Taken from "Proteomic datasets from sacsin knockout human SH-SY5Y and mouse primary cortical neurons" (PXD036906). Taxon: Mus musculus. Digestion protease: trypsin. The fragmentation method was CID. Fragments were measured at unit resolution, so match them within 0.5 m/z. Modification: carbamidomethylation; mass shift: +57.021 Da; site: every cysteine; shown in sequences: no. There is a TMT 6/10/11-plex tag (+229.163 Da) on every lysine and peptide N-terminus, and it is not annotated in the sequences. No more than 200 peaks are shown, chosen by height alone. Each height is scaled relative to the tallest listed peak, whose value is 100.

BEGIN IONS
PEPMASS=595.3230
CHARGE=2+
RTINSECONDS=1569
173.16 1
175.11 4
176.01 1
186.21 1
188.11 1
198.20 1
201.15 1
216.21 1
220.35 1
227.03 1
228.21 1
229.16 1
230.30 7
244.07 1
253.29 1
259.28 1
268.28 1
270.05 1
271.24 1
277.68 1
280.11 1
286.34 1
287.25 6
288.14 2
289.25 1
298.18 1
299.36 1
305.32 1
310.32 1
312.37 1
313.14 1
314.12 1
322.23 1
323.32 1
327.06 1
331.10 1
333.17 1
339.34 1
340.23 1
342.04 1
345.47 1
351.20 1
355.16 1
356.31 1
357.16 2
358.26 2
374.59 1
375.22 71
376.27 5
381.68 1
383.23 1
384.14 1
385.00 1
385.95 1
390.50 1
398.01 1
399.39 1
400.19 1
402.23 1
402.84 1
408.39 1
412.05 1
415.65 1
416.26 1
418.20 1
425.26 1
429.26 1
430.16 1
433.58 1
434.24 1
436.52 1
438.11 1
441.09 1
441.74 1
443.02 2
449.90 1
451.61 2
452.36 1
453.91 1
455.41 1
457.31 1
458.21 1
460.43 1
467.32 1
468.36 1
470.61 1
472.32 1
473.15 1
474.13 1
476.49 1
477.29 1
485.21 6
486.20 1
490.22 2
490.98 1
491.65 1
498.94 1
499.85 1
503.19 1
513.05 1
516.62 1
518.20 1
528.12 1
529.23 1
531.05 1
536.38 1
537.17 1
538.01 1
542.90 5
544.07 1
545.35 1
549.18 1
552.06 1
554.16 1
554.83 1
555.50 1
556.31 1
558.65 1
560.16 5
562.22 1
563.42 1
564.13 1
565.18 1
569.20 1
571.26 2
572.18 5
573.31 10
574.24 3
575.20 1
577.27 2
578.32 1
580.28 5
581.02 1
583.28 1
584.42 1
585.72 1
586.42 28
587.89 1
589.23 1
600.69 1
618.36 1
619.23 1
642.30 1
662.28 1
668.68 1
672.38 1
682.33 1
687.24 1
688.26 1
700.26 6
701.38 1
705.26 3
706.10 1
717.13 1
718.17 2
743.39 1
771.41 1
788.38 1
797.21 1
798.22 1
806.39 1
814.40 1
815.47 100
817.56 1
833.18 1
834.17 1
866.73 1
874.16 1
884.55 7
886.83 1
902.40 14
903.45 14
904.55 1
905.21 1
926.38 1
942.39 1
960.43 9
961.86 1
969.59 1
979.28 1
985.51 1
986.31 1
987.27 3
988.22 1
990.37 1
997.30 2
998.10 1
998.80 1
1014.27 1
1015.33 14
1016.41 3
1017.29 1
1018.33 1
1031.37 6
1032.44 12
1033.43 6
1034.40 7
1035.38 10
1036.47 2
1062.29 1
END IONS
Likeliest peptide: GPTSQDSIR (very strong)
Modified residues: only the fixed ones; Elemental formula: C46[13C]4H85N14[15N]O18; Precursor error: +1.1 ppm; Bond coverage: 7 of 8; Protein match: UBX domain-containing protein 6 (Ubxn6, Q99PL6); Residues: 72-80; Order taken from the database: P2-T3
Ions assigned:
175.11  y1
287.25  b1
357.16  y3-H2O
358.26  y3-NH3
375.22  y3
376.27  y3 M+1
485.21  b3
486.20  b3 M+1
572.18  b4
586.42  prec-H2O++
700.26  b5
701.38  b5 M+1
705.26  y6
706.10  y6 M+1
815.47  b6
884.55  b7-H2O
902.40  b7
1015.33  b8
1016.41  b8 M+1